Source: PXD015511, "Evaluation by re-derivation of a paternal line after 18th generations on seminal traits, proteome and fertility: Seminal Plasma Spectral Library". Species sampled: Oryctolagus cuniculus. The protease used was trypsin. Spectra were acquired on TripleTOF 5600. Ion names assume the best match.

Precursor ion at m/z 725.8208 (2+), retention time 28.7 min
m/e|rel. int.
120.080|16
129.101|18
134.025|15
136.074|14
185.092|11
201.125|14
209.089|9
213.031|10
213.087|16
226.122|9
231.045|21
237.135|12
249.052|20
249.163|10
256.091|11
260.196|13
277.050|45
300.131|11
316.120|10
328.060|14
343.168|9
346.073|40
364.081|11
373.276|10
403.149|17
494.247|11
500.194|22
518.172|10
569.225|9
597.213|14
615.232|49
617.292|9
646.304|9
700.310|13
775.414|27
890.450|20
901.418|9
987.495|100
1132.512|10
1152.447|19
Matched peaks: {"260.196": "y2 +LK", "373.276": "y3 +I", "775.414": "y7", "890.450": "y8 +D", "987.495": "y9 +P", "494.247": "y9++", "129.101": "y1-H2O", "500.194": "internal PDSAE"}
Best match: C(cam)DSTPDSAEDILK
Confidence: 0.90
Could also be: -
Modified residues: carbamidomethylation on C1
Formula: C58H95N15O26S
Monoisotopic mass: 1449.6293 Da
Precursor mass error: -1.6 ppm
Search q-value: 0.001
Taxon: Oryctolagus cuniculus
Measured neutral mass: 1449.627 Da